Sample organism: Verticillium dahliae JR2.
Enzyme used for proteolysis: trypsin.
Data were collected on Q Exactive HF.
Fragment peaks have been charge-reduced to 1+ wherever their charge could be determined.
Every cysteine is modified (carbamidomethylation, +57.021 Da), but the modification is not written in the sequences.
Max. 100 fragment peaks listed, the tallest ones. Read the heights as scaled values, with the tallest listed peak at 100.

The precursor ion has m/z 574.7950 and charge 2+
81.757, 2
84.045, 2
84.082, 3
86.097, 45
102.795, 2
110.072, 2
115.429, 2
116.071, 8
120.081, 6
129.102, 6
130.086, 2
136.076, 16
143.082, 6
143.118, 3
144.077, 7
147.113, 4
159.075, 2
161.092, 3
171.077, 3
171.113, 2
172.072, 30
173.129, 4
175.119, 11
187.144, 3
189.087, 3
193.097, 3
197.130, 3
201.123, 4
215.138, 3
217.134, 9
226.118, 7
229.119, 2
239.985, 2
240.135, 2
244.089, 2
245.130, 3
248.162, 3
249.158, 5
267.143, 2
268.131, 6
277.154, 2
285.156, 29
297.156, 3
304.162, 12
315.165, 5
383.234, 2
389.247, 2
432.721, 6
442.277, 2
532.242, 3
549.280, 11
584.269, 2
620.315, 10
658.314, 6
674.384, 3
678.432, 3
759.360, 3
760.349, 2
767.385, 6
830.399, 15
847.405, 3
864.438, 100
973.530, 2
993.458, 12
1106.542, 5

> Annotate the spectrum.
864.438 = y7, 86.097 = imm(L/I), 172.072 = b2, 285.156 = b3, 136.076 = imm(Y), 549.280 = y4, 175.119 = y1, 620.315 = y5, 217.134 = internal-PF-CO, 144.077 = a2, 767.385 = y6, 268.131 = b3-NH3, 120.081 = imm(F), 432.721 = y7 2+, 847.405 = y7-NH3, 143.118 = internal-GI-CO, 245.130 = internal-PF, 267.143 = b3-H2O, 171.113 = internal-GI

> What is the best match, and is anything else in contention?
NGIPFAPYNR - 0.99

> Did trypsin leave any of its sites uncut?
The peptide contains none.

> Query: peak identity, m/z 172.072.
Peak m/z 172.072 -> b2: the first 2 residues (NG), charge 1+.

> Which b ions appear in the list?
b2 and b3.